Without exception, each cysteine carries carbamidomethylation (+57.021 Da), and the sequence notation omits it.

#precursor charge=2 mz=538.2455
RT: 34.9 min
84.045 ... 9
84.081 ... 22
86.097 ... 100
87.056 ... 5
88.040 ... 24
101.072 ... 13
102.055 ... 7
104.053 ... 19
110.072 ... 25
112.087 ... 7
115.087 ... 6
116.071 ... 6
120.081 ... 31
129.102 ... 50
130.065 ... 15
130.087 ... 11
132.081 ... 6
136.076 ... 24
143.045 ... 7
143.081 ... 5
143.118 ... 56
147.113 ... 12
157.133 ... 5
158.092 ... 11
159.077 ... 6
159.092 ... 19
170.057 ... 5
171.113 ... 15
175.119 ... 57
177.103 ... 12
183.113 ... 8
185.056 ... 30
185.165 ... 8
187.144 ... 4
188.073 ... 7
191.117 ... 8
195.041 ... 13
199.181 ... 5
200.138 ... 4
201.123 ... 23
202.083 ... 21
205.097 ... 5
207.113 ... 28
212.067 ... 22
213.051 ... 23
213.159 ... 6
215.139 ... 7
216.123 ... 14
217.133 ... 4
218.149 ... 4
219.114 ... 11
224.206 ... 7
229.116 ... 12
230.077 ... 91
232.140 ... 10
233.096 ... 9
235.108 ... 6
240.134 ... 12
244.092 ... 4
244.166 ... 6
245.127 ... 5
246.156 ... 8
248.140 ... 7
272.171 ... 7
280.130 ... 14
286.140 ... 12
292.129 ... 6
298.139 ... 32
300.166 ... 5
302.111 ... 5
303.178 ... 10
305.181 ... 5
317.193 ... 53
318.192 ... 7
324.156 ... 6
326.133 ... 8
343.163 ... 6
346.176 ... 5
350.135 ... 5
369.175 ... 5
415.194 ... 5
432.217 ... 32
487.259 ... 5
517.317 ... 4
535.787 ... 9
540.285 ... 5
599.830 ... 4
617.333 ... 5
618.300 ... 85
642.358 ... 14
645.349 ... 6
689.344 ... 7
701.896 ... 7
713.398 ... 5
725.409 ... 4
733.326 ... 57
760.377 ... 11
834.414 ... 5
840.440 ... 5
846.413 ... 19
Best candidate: DNLDWDAAR (0.99)
Mods: none
Calculated monoisotopic mass: 1074.4730 Da
Error: +3.2 ppm
Cleavages seen: 7 of 8
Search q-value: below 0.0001
Measured neutral mass: 1074.476 Da
Order taken from the database: D1-N2
Fragment ions:
m/z 175.119: y1
m/z 246.156: y2
m/z 317.193: y3
m/z 432.217: y4
m/z 618.300: y5
m/z 733.326: y6
m/z 846.413: y7
m/z 230.077: b2
m/z 343.163: b3
m/z 158.092: y1-NH3
m/z 300.166: y3-NH3
m/z 415.194: y4-NH3
m/z 212.067: b2-H2O
m/z 213.051: b2-NH3
m/z 326.133: b3-NH3
m/z 88.040: a1
m/z 202.083: a2
m/z 115.087: int AA-CO
m/z 143.081: int AA
m/z 302.111: int DW
m/z 86.097: Imm-L/I
m/z 87.056: Imm-N
m/z 112.087: Imm-R-NH3
m/z 159.092: Imm-W

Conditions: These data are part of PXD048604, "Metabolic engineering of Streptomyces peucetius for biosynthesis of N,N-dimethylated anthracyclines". The analysed material came from Streptomyces peucetius subsp. caesius. The protease used was trypsin. The peptide ions were fragmented by HCD; the mass spectrometer was Q Exactive HF.